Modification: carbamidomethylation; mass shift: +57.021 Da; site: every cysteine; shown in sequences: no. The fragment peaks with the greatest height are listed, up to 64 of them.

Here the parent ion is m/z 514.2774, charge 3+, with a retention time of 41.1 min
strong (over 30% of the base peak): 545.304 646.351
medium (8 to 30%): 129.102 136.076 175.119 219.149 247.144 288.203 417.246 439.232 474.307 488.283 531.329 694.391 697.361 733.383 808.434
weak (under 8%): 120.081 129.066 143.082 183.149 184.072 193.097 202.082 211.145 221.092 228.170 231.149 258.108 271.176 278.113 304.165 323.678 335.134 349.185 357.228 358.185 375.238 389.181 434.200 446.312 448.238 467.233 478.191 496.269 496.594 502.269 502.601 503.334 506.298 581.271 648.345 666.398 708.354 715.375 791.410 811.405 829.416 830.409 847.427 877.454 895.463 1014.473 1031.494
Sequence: KVFVGYNSTGAELR (confidence 99%)
Theoretical neutral mass: 1539.8045 Da; Precursor mass error: +3.8 ppm; Matched intensity: 79%; Bonds covered: 12 of 13; Protein: Synaptotagmin-1 (SYT1, P21579); Organism: Homo sapiens; Observed mass: 1539.810 Da; Order taken from the database: K1-V2
Peak assignments: 120.081 [immonium F]; 129.066 [internal GA]; 136.076 [immonium Y]; 175.119 [y1]; 184.072 [internal NS-H2O]; 193.097 [internal GY-CO]; 202.082 [internal NS]; 211.145 [b2-NH3]; 219.149 [internal VF-CO]; 221.092 [internal GY]; 228.170 [b2]; 247.144 [internal VF]; 258.108 [internal GAE]; 271.176 [y2-NH3]; 278.113 [internal YN]; 288.203 [y2]; 304.165 [internal FVG]; 323.678 [y6^2]; 335.134 [internal GYN]; 357.228 [b3-H2O]; 375.238 [b3]; 417.246 [y3]; 434.200 [internal VGYN]; 439.232 [b8-H2O^2]; 446.312 [a4]; 448.238 [b8^2]; 474.307 [b4]; 488.283 [y4]; 503.334 [a5]; 531.329 [b5]; 545.304 [y5]; 646.351 [y6]; 666.398 [a6]; 694.391 [b6]; 715.375 [y7-H2O]; 733.383 [y7]; 791.410 [b7-NH3]; 808.434 [b7]; 829.416 [y8-H2O]; 847.427 [y8]; 877.454 [b8-H2O]; 895.463 [b8]

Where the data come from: Species sampled: Homo sapiens. Frag. method: HCD.